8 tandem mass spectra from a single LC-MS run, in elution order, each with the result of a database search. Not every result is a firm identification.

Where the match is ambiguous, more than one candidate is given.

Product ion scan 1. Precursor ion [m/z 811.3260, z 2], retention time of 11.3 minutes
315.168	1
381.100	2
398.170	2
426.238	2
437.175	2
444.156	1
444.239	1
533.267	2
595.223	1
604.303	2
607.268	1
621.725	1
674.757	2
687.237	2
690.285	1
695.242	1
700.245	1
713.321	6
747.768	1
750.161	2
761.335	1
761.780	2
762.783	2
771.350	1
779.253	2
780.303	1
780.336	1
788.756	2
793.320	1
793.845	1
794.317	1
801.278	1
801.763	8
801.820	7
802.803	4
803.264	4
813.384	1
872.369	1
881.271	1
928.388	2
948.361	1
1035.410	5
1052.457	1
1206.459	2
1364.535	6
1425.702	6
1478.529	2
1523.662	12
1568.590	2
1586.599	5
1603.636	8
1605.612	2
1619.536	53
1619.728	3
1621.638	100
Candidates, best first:
* EQGTGNSY[Phospho]TDTSGPK (confidence 0.65)
* EQGTGNSYT[Phospho]DTSGPK (confidence 0.10)
* EQGTGNSYTDTS[Phospho]GPK (confidence 0.05)
Same sequence; the site is what is uncertain.
Source protein: AF4/FMR2 family member 4 (AFF4, Q9UHB7)
Species: Homo sapiens
Annotation under the best match: 398.170: b_4-H2O, 595.223: y_11-NH3^2+, 604.303: y_6, 802.803: precursor-NH3^2+, 948.361: y_8, 1035.410: y_9, 1206.459: y_11, 1364.535: y_13, 1621.638: precursor

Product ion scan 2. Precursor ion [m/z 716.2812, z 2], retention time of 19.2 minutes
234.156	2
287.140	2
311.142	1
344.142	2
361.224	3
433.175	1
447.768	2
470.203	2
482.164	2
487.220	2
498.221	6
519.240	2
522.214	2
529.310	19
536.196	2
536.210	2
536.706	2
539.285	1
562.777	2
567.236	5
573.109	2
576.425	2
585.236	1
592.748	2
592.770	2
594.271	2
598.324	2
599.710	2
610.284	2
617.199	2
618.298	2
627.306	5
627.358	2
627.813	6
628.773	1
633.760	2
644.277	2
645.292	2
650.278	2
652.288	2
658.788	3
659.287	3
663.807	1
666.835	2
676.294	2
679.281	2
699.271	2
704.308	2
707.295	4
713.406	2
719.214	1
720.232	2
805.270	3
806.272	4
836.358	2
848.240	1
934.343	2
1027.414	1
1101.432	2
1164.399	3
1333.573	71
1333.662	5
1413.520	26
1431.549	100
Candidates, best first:
* C[Carbamidomethyl]SLHS[Phospho]AS[Phospho]PASVR (confidence 0.90)
Chemical formula: C51H88N18O24P2S
Bond coverage: 5 of 11
Source protein: NHS-like protein 3 (NHSL3, Q9P206)
Species: Homo sapiens
Annotation: 361.224: y_3, 487.220: y_9-H3PO4^2+, 498.221: b_4, 529.310: y_5, 536.210: y_9^2+, 567.236: b_5-H3PO4, 592.748: y_10^2+, 598.324: y_6-H3PO4, 679.281: y_6-NH3, 805.270: b_7-H3PO4, 836.358: y_8-H3PO4, 934.343: y_8, 1431.549: precursor

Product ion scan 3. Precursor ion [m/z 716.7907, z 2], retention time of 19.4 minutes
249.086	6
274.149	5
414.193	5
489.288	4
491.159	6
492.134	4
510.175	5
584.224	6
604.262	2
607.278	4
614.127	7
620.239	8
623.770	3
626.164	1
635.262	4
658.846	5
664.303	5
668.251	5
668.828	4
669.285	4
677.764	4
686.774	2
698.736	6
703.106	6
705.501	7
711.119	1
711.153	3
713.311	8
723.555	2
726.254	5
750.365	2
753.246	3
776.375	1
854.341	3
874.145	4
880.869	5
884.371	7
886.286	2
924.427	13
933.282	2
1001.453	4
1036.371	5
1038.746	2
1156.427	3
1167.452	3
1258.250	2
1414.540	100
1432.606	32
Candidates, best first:
* QHY[Phospho]PYGGPYDR (confidence 0.90)
Chemical formula: C62H82N17O21P
Bond coverage: 5 of 10
Source protein: AT-rich interactive domain-containing protein 1A (ARID1A, O14497)
Species: Homo sapiens
Annotation: 414.193: y_7^2+, 492.134: b_3-NH3, 584.224: y_9^2+, 607.278: y_5, 664.303: y_6, 924.427: y_8, 1167.452: y_9

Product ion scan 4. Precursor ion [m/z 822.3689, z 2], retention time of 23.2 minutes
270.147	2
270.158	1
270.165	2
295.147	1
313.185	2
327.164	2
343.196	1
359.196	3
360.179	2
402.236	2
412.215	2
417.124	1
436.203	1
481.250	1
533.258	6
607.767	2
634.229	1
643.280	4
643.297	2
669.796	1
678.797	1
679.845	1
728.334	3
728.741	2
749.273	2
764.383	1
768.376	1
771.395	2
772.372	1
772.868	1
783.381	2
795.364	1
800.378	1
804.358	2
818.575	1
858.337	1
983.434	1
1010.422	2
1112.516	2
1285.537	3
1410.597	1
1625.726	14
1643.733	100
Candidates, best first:
* TSVAASLY[Phospho]HTPSDSK (confidence 0.90)
Chemical formula: C67H107N18O28P
Bond coverage: 8 of 14
Source protein: Probable helicase senataxin (SETX, Q7Z333)
Species: Homo sapiens
Annotation: 270.147: b_3-H2O, 359.196: b_4, 412.215: b_5-H2O, 436.203: y_4, 533.258: y_5, 607.767: y_10^2+, 643.280: y_11^2+, 669.796: y_12-H2O^2+, 678.797: y_12^2+, 728.334: y_13^2+, 1010.422: b_9, 1285.537: y_11, 1410.597: b_13, 1643.733: precursor

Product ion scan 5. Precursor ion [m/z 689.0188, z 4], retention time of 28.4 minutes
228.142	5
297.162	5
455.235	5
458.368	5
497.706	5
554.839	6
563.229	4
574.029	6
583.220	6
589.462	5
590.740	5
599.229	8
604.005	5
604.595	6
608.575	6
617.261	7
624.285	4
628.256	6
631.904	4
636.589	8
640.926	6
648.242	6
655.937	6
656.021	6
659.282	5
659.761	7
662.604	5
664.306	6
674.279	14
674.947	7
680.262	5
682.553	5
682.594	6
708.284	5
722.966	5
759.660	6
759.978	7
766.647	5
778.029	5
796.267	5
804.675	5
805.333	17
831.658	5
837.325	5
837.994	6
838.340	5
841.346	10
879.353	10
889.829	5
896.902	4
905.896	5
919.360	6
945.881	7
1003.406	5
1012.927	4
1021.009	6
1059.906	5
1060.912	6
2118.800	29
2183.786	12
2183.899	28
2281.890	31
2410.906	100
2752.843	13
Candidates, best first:
* ENVEYIEREES[Phospho]DGEY[Phospho]DEFGRK (confidence 0.85)
Chemical formula: C110H163N29O50P2
Bond coverage: 8 of 20
Source protein: Zinc finger Ran-binding domain-containing protein 2 (ZRANB2, O95218)
Species: Homo sapiens
Annotation: 497.706: y_7^2+, 590.740: y_9^2+, 617.261: b_5-H2O, 648.242: y_10^2+, 796.267: y_12^2+, 837.325: y_19^3+, 1059.906: y_16^2+, 2118.800: y_16, 2183.899: y_17-H3PO4, 2281.890: y_17, 2410.906: y_18

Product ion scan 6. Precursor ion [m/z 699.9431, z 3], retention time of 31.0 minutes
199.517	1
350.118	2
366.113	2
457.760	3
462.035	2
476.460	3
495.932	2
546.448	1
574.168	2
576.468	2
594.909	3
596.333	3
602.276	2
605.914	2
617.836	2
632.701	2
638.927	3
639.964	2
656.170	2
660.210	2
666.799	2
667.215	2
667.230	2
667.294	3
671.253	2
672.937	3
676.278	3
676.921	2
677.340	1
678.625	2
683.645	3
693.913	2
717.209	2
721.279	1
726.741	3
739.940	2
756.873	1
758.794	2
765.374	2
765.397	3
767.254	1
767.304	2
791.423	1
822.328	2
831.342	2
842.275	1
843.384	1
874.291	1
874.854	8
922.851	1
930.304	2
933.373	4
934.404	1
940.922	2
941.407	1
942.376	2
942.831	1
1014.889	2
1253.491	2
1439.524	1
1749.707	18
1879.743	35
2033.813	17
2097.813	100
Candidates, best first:
* AM[Oxidation]MSQSGHEY[Phospho]DPINYMK (confidence 0.90)
Chemical formula: C85H129N22O32PS3
Bond coverage: 5 of 16
Source protein: E3 ubiquitin-protein ligase RBBP6 (RBBP6, Q7Z6E9)
Species: Homo sapiens
Annotation: 350.118: b_3, 366.113: internal-M[Oxidation]MS, 667.215: b_11^2+, 758.794: y_12-NH3^2+, 765.397: y_6, 767.304: y_12^2+, 822.328: y_13-H2O^2+, 831.342: y_13^2+, 874.854: y_14^2+, 1879.743: y_15, 2097.813: precursor

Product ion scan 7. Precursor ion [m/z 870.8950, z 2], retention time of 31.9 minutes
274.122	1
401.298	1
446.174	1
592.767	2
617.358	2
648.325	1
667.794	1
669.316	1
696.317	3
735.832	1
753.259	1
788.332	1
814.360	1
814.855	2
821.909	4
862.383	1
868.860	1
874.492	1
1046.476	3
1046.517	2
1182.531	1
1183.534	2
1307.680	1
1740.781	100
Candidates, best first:
* IC[Carbamidomethyl]GDIHGQY[Phospho]TDLLR (confidence 0.80)
* IC[Carbamidomethyl]GDIHGQYT[Phospho]DLLR (confidence 0.05)
Same sequence; the site is what is uncertain.
Source protein: Serine/threonine-protein phosphatase PP1-beta catalytic subunit (PPP1CB, P62140)
Species: Homo sapiens
Annotation under the best match: 274.122: b_2, 446.174: b_4, 617.358: y_5, 696.317: b_6, 814.360: y_13^2+, 814.855: y_13^2+ isotope, 821.909: precursor-H3PO4^2+, 862.383: precursor-NH3^2+, 1182.531: y_9, 1183.534: y_9 isotope, 1740.781: precursor

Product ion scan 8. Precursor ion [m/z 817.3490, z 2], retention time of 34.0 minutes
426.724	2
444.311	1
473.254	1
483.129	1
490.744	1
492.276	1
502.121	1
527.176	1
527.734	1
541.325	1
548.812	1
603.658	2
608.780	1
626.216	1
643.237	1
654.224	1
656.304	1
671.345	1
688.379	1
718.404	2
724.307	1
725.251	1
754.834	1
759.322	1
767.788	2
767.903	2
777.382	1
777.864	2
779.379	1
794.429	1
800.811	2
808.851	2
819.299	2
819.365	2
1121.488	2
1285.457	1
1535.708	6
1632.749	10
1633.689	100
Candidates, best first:
* [Gln->pyro-Glu]-QGIY[Phospho]EEYEDIRR (confidence 0.90)
Chemical formula: C68H101N18O27P
Bond coverage: 3 of 11
Source protein: Tyrosine-protein phosphatase non-receptor type 9 (PTPN9, P43378)
Species: Homo sapiens
Annotation: 444.311: y_3, 490.744: y_7^2+, 541.325: y_4-H2O, 654.224: b_5, 671.345: y_5-NH3, 688.379: y_5, 724.307: y_10-H2O^2+, 1285.457: b_10-H2O, 1633.689: precursor

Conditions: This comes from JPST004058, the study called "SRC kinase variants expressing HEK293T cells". The sample under study is from Homo sapiens. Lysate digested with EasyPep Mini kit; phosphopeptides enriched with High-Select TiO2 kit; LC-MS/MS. Conditions of this sample: strain: HEK293T; material: cell lysate; extract: TiO2 phosphopeptide enrichment. Proteins were proteolysed with trypsin.